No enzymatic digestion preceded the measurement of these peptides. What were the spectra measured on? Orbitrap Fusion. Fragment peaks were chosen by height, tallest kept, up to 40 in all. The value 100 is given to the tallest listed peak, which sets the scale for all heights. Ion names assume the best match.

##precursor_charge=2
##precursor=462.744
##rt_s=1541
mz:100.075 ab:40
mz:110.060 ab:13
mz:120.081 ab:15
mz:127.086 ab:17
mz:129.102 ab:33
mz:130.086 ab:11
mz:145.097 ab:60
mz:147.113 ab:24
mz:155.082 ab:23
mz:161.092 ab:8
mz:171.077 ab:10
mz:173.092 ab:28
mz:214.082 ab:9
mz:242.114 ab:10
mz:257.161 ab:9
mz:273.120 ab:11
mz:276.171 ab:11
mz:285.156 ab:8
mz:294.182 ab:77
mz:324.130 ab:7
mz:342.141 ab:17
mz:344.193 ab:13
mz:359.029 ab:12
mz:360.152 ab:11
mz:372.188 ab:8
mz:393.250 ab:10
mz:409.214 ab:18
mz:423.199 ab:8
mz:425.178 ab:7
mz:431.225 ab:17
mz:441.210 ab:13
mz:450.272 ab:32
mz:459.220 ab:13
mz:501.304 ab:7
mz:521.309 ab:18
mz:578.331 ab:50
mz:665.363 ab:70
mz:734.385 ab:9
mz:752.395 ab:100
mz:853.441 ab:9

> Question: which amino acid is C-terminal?
Lysine [K].

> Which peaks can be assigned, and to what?
y1 at 147.113 | y2 at 294.182 | y3 at 393.250 | y4 at 450.272 | y5 at 521.309 | y6 at 578.331 | y7 at 665.363 | y8 at 752.395 | y9 at 853.441 | b2 at 173.092 | y1-H2O at 129.102 | y1-NH3 at 130.086 | y2-H2O at 276.171 | y8-H2O at 734.385 | b2-H2O at 155.082 | b3-H2O at 242.114 | a2 at 145.097 | internal-SGAG at 273.120 | internal-GAGV at 285.156 | imm. F at 120.081

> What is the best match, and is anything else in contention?
ATSSGAGVFK (confident)

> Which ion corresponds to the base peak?
That's y8 at m/z 752.395, in other words the last 8 residues (SSGAGVFK), charge 1+.